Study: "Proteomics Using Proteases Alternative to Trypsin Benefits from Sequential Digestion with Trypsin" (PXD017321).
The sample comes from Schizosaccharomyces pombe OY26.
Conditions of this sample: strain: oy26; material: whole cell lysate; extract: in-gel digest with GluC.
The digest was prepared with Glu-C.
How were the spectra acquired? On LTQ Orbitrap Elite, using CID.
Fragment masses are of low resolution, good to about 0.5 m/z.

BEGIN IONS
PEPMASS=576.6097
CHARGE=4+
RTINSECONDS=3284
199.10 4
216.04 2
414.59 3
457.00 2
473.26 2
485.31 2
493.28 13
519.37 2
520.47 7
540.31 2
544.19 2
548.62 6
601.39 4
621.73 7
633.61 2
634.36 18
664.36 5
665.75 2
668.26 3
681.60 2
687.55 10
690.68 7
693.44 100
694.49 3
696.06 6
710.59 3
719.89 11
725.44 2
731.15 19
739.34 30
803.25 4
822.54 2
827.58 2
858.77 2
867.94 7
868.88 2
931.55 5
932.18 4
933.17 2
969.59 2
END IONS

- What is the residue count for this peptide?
  It has 22 residues.

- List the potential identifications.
  LISKKEKPILLAGPKLRAAGAE
Reliability: 0.99

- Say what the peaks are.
  199.10: a2, 457.00: y9^2, 493.28: y15^3, 634.36: y13^2, 668.26: b12^2, 687.55: y7 or b13-H2O^2, 690.68: y14^2, 693.44: y20^3, 719.89: b21^3, 731.15: y21^3, 739.34: y15^2, 803.25: y16^2, 827.58: b7, 931.55: y18^2, 969.59: y10

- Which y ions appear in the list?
  y9, y10, y13, y14, y15, y16, y18, y20 and y21.

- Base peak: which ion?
  Ion: y20^3. m/z: 693.44. Corresponds to the last 20 residues (SKKEKPILLAGPKLRAAGAE), charge 3+.